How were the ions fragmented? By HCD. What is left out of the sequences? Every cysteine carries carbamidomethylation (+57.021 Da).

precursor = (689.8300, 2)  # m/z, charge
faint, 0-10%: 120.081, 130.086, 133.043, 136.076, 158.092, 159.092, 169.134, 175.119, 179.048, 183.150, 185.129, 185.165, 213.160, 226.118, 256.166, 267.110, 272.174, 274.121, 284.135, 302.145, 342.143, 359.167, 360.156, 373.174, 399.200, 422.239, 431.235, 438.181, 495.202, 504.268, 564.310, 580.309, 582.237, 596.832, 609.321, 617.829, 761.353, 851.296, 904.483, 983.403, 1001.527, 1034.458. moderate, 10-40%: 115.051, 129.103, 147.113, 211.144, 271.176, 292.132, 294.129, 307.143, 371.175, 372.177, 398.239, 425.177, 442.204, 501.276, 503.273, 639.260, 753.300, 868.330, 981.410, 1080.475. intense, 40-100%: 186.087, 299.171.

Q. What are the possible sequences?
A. [Carbamyl]-AALVIDNGSGMCK
Posterior probability: 99%
Other candidates: none close

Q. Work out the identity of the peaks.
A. b1 at 115.05 | y1-H2O at 129.10 | y1-NH3 at 130.09 | immonium C(cam) at 133.04 | y1 at 147.11 | a2 at 158.09 | AL internal at 185.13 | LV-CO internal at 185.17 | b2 at 186.09 | LV internal at 213.16 | a3 at 271.18 | b3 at 299.17 | y2 at 307.14 | b4 at 398.24 | y3 at 438.18 | y4 at 495.20 | y5 at 582.24 | y6 at 639.26 | y7 at 753.30 | y8-NH3 at 851.30 | y8 at 868.33 | y9 at 981.41 | y10 at 1080.48

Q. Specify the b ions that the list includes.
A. b1, b2, b3 and b4.